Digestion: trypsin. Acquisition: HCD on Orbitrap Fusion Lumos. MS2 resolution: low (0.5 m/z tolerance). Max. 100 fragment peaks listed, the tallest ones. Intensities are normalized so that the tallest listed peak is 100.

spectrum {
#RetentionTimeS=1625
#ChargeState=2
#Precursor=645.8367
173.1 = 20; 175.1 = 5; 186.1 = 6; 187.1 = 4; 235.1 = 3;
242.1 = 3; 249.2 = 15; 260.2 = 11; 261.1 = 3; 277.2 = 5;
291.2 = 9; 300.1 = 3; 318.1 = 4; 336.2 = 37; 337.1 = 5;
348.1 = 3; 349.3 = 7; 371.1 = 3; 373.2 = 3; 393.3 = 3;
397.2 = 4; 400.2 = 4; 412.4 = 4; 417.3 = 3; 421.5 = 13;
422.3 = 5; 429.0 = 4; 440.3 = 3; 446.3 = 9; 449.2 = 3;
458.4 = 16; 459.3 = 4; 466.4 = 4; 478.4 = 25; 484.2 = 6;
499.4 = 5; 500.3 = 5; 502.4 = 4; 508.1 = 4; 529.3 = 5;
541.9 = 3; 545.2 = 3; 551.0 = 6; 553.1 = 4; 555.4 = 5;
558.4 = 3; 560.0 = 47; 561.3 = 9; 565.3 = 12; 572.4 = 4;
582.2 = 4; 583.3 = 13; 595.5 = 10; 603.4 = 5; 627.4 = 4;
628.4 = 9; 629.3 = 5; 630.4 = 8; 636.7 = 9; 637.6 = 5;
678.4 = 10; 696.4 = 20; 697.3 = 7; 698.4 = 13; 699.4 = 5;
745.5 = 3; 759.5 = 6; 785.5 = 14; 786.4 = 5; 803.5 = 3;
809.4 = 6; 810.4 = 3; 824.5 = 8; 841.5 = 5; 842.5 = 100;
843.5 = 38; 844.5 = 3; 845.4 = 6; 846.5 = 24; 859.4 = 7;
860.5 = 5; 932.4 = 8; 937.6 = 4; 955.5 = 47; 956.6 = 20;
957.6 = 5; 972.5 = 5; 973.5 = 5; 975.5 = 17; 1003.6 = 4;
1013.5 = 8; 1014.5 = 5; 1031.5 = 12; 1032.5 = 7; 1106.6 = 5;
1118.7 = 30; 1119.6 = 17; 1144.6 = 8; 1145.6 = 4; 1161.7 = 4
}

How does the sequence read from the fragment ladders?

The precursor ion (m/z 645.8367, charge 2+) has a neutral mass of 1289.659 Da.

Stepping through the y ions from the C-terminus, beginning from water plus a proton (19.018):
y2 260.2: +241.2 = a gap that may be K/Q + L/I (this step gives no order)
y(n) 446.3: +186.1 = a gap that may be W, or A + D, or E + G, or S + V (this step gives no order)
y(n) 561.3: +115.0 = D
y(n) 698.4: +137.1 = H
y(n) 785.5: +87.1 = S
y(n) 842.5: +57.0 = G
y(n) 955.5: +113.0 = L/I
y(n) 1118.7: +163.2 = Y
Remainder from the last y ion to MH+: 172.0 = a gap that may be A + T, or D + G (this step gives no order)

With a proton (1.007) as the starting point, the b ladder from the N-terminus reads:
b2 173.1: +172.1 = a gap that may be A + T, or D + G (this step gives no order)
b3 336.2: +163.1 = Y
b4 449.2: +113.0 = L/I
b(n) 845.4: +396.2 = a gap (residues unknown)
b(n) 932.4: +87.0 = S
b(n) 1031.5: +99.1 = V
b(n) 1144.6: +113.1 = L/I
Subtract the last b ion from the whole peptide (MH+, less water): 128.1 = K/Q

Reading, N- to C-terminus: (172.1 Da)YLGSHDSVL(K/Q) (unresolved stretches are given as masses). Each L may be isoleucine.

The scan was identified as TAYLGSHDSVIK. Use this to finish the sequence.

- TA: calculated 172.085, observed 172.1
Whole peptide: calculated 1289.662 Da, measured 1289.659.

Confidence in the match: 0.99
Peaks accounted for: y2 (260.2), y4 (446.3), y5 (561.3), y6 (698.4), y7 (785.5), y8 (842.5), y9 (955.5), y10 (1118.7), y10++ (560.0), y11++ (595.5), b2 (173.1), b3 (336.2), b4 (449.2), b8 (845.4), b9 (932.4), b10 (1031.5), b11 (1144.6), y8-H2O (824.5), y9-H2O (937.6), b3-H2O (318.1), b10-H2O (1013.5), a6 (565.3), y9++ or a5 (478.4), p-H2O++ (636.7), y6 isotope (699.4), y7 isotope (786.4), y8 isotope (843.5), y9 isotope (956.6), b10-H2O isotope (1014.5), b10 isotope (1032.5), y10 isotope (1119.6), b11 isotope (1145.6)